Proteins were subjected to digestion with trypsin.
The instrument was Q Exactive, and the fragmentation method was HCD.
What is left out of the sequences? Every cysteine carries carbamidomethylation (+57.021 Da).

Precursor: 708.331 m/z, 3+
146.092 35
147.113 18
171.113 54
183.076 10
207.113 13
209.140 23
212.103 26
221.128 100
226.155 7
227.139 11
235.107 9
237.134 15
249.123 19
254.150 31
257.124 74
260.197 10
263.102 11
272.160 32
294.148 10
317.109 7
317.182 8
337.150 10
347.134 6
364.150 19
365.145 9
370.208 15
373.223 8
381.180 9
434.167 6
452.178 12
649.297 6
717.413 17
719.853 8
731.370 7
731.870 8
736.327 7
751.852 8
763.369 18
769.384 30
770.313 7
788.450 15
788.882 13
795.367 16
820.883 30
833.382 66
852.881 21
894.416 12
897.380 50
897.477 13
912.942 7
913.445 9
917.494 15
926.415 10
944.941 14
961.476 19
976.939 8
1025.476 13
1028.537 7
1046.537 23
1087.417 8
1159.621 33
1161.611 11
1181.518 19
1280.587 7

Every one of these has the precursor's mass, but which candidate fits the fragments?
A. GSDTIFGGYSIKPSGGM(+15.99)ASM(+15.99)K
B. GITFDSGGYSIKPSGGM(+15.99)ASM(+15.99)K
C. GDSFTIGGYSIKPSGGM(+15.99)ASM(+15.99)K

Answer: B, GITFDSGGYSIKPSGGM(+15.99)ASM(+15.99)K. Series b and y, matched ions: 6 for A, 12 for B and 6 for C.

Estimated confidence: 99%
Fragment annotation: 147.113 (y1), 294.148 (y2), 381.180 (y3), 897.380 (y9), 1025.476 (y10), 751.852 (y15++), 795.367 (y16++), 852.881 (y17++), 926.415 (y18++), 976.939 (y19++), 171.113 (b2), 272.160 (b3), 317.182 (y3-CH4SO), 364.150 (y3-NH3), 649.297 (y7-CH4SO), 736.327 (y8-CH4SO), 833.382 (y9-CH4SO), 961.476 (y10-CH4SO), 719.853 (y15-CH4SO++), 763.369 (y16-CH4SO++), 820.883 (y17-CH4SO++), 894.416 (y18-CH4SO++), 944.941 (y19-CH4SO++), 254.150 (b3-H2O), 317.109 (int(DSGG)), 365.145 (int(SGGY)), 370.208 (int(KPSG))